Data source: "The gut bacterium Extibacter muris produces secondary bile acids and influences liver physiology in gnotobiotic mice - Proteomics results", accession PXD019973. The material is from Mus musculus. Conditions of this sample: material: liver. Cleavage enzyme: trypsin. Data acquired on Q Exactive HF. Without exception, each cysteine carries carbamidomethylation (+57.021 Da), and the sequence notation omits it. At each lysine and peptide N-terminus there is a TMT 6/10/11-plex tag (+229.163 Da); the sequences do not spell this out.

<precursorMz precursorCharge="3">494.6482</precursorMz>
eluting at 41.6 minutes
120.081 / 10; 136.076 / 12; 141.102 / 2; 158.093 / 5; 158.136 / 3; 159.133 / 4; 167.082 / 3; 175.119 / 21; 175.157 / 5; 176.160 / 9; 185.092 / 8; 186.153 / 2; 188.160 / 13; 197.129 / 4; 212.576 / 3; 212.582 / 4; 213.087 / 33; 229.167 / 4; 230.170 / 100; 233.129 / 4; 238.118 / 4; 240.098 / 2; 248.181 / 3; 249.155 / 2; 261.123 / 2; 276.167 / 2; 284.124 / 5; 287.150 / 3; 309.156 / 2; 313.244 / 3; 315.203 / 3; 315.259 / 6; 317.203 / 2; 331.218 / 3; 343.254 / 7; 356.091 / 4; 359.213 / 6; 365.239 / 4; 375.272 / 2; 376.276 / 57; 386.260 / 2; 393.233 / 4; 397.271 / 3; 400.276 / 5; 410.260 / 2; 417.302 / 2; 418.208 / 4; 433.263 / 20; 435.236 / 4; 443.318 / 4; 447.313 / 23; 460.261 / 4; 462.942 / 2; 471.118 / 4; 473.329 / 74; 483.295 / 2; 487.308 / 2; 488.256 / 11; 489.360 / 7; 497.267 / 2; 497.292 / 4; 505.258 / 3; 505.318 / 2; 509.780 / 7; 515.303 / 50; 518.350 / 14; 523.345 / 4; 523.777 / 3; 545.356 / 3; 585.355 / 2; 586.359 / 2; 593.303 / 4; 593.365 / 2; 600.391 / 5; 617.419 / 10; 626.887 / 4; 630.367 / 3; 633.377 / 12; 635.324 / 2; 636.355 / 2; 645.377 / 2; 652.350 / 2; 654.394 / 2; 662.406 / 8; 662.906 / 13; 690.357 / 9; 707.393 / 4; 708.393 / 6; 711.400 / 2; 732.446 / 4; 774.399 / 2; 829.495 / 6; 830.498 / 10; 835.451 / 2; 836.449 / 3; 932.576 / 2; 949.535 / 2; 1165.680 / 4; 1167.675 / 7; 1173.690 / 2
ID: YKN[Deamidated]IGAK (98%)
Molecular formula: C60[13C]12H119N12[15N]3O17
Monoisotopic mass: 1480.9222 Da
Error: +0.4 ppm
Explained intensity: 31%
Bond coverage: 5 of 6
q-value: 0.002
Protein: 60 kDa heat shock protein, mitochondrial (Hspd1, P63038)
Order taken from the database: I4-G5
Ions assigned: cleaved tag = 230.17; y1 = 376.28; y2 = 447.31; b3(2+) = 433.26; imm Y = 136.08; y4 = 617.42; y4-NH3 = 600.39; b1 = 393.23; y5 = 732.45; a1 = 365.24; y6(2+) = 545.36; y3-NH3 = 487.31